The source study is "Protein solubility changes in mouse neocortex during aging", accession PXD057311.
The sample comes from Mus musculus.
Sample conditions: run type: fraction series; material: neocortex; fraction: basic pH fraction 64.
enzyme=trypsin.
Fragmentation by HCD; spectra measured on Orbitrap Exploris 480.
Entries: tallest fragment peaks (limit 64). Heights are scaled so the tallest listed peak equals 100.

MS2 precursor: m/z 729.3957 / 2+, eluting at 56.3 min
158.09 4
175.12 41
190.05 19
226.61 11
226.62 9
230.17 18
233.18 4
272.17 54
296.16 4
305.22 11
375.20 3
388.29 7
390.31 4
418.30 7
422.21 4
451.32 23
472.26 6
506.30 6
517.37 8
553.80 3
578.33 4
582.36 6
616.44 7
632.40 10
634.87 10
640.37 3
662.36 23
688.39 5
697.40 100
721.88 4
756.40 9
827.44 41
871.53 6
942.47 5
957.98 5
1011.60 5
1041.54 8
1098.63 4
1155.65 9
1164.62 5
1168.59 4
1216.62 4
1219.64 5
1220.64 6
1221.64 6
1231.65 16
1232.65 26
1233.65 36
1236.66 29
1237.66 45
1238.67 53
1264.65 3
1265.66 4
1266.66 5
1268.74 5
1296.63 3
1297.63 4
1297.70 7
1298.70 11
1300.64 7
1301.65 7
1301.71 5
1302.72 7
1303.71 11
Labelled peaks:
m/z 175.12: y1 +R
m/z 375.20: y3 +AE
m/z 1011.60: y6 +GFK[TMTpro]
m/z 506.30: y6^2
m/z 1098.63: y7 +S
m/z 1155.65: y8 +G
m/z 578.33: y8^2
m/z 1268.74: y9 +L
m/z 634.87: y9^2
m/z 190.05: b1 +[Acetyl]-M[Oxidation]
m/z 158.09: y1-NH3
m/z 296.16: b3-CH4SO
m/z 1265.66: b9-H2O
m/z 697.40: prec-CH4SO^2
m/z 305.22: intact tag
m/z 1266.66: b9-H2O isotope
Top candidate: [Acetyl]-M[Oxidation]LGSGFK[TMTpro]AER (prob. 0.90)
Modified residues: acetylation on the N-terminus, oxidation on M1 and a TMTpro tag on K7 | Elemental formula: C57[13C]7H105N15[15N]2O19S | Calculated monoisotopic mass: 1456.7669 Da | Error: +6.8 ppm | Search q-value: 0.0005 | Protein: IST1 homolog (Ist1, Q9CX00) | Species: Mus musculus | Precursor neutral mass: 1456.777 Da | Order not shown by the fragments: G5-K7, A8-E9